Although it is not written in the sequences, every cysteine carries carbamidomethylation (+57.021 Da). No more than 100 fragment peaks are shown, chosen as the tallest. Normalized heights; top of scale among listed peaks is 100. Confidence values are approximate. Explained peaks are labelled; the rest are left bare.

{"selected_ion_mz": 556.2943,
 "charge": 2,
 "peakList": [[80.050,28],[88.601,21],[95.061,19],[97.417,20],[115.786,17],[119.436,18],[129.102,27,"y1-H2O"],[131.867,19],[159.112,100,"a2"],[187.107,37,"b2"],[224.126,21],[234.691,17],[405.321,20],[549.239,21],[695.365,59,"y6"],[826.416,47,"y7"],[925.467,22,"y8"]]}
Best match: VSVMFGSKEK (0.90)
Mods: none
Elemental formula: C49H82N12O15S
Mass error: -0.3 ppm
Matched intensity: 57%
Backbone bonds with an ion: 3 of 9
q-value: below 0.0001
Protein: Large ribosomal subunit protein eL21 (rpl21e, A0A060HKS5)
Protein positions: 71-80
Taxon: Nitrososphaera viennensis
Neutral mass: 1110.574 Da
Order not shown by the fragments: V1-S2, F5-K10

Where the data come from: The sample originates from Nitrososphaera viennensis EN76. Conditions of this sample: strain: EN76; material: cells; treatment: copper limitation (TETA chelator); time: 13 days; extract: TRIzol protein extract. Protein cleavage by trypsin. Run on Q Exactive Plus. Charge deconvolution was applied to those fragments whose charge was readable.